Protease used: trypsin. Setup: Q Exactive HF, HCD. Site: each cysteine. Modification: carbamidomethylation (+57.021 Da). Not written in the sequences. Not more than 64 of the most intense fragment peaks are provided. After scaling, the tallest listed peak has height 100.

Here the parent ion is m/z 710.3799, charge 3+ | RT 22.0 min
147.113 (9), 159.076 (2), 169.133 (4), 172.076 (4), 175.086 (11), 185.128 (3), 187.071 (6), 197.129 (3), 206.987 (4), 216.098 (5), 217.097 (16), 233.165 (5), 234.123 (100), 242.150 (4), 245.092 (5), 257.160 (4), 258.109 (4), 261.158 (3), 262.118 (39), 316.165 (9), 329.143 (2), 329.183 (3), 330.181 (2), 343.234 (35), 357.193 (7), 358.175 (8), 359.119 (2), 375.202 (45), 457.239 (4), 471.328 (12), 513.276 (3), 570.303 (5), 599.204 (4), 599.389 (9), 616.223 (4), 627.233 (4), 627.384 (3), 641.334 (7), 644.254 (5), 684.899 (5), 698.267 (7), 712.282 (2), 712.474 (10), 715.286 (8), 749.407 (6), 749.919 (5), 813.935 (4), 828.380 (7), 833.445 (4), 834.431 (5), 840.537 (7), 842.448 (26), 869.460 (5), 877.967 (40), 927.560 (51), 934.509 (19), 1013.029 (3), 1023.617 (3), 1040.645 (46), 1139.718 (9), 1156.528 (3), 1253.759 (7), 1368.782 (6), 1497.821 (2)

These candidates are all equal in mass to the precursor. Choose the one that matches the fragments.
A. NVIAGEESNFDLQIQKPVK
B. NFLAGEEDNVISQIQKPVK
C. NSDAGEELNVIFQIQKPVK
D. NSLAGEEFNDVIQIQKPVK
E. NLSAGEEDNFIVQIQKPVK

Answer: B

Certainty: 0.99
Annotation: 147.113 y1 | 159.076 int. GE-CO | 169.133 int. PV-CO | 185.128 int. LA | 187.071 int. GE | 197.129 int. PV | 216.098 int. SQ | 233.165 int. FL-CO | 234.123 a2 | 242.150 int. QI | 245.092 b2-NH3 | 257.160 int. QK | 258.109 int. AGE | 261.158 int. FL | 262.118 b2 | 329.143 int. DNV | 329.183 int. ISQ | 343.234 y3 | 357.193 b3-H2O | 358.175 b3-NH3 | 359.119 int. EDN | 375.202 b3 | 457.239 int. SQIQ | 471.328 y4 | 599.389 y5 | 627.384 y11++ | 684.899 y12++ | 712.474 y6 | 813.935 y14++ | 833.445 y15-H2O++ | 840.537 y7 | 842.448 y15++ | 869.460 y16-NH3++ | 877.967 y16++ | 927.560 y8 | 934.509 y17++ | 1023.617 y9-NH3 | 1040.645 y9 | 1139.718 y10 | 1253.759 y11 | 1368.782 y12 | 1497.821 y13